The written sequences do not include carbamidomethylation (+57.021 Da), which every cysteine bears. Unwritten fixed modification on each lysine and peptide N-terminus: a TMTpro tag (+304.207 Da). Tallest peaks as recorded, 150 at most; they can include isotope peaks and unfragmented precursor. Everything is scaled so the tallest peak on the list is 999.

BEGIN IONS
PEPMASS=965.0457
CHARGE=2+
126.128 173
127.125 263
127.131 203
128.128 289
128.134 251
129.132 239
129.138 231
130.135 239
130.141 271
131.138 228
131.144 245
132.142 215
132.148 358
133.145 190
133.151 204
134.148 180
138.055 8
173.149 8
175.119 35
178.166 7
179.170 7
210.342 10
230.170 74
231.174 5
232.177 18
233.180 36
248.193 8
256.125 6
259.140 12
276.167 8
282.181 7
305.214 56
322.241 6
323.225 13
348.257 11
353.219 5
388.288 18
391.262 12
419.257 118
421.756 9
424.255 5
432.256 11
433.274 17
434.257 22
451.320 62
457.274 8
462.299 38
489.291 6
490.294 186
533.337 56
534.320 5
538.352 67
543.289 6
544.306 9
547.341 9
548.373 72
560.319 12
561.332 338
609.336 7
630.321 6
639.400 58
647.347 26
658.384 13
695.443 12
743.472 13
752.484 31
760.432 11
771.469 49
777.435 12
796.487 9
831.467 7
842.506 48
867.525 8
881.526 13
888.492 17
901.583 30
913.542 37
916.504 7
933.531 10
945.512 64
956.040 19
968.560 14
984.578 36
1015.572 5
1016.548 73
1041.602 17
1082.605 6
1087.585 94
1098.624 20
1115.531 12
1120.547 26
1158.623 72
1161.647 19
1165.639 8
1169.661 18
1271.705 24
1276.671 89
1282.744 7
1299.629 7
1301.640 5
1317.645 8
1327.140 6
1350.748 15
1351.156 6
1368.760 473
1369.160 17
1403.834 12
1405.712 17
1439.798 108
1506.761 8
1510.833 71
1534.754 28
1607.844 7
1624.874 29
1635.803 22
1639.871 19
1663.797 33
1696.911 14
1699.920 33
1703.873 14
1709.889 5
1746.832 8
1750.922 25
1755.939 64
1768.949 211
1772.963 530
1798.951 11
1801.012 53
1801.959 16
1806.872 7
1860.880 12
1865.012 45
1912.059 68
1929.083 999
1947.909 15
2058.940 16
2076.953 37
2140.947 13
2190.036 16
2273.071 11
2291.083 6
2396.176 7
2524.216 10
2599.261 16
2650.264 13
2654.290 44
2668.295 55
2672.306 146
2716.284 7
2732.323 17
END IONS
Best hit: NAAPLAAAGGAISGAGVTR
How sure: high
Alternative assignments: -
Bond coverage: 16 of 18; Protein match: Protein-serine/threonine kinase (PDK4, A0A9F2KWC9); Residues: 10-28; Taxon: Python bivittatus; Measured neutral mass: 1928.077 Da
Matched peaks: 126.128 reporter, 127.125 reporter, 127.131 reporter, 128.128 reporter, 128.134 reporter, 129.132 reporter, 129.138 reporter, 130.135 reporter, 130.141 reporter, 131.138 reporter, 131.144 reporter, 132.142 reporter, 132.148 reporter, 133.145 reporter, 133.151 reporter, 134.148 reporter, 175.119 y1, 259.140 y2-NH3, 276.167 y2, 282.181 internal-APL, 305.214 tag ion, 353.219 internal-AAPL, 391.262 a1, 419.257 b1, 424.255 internal-PLAAA, 432.256 y4, 462.299 a2, 490.294 b2, 533.337 a3, 543.289 y6-NH3, 560.319 y6, 561.332 b3, 630.321 y7-NH3, 647.347 y7, 658.384 b4, 743.472 a5, 760.432 y8, 771.469 b5, 831.467 y9, 842.506 b6, 888.492 y10, 913.542 b7, 945.512 y11, 956.040 prec-H2O^2+, 984.578 b8, 1016.548 y12, 1041.602 b9, 1087.585 y13, 1098.624 b10, 1158.623 y14, 1169.661 b11, 1271.705 y15, 1282.744 b12, 1350.748 y16-H2O, 1368.760 y16, 1439.798 y17, 1510.833 y18, 1929.083 prec

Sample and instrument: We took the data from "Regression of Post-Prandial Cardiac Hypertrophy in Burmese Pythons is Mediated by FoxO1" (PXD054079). The sample derives from Python bivittatus. Conditions of this sample: material: heart ventricle tissue; mixed: pooled feeding timepoints (TMT multiplex). For digestion, trypsin was used. MS/MS acquired on Q Exactive HF-X. Where isotope peaks gave a fragment's charge, it was converted to its singly charged m/z.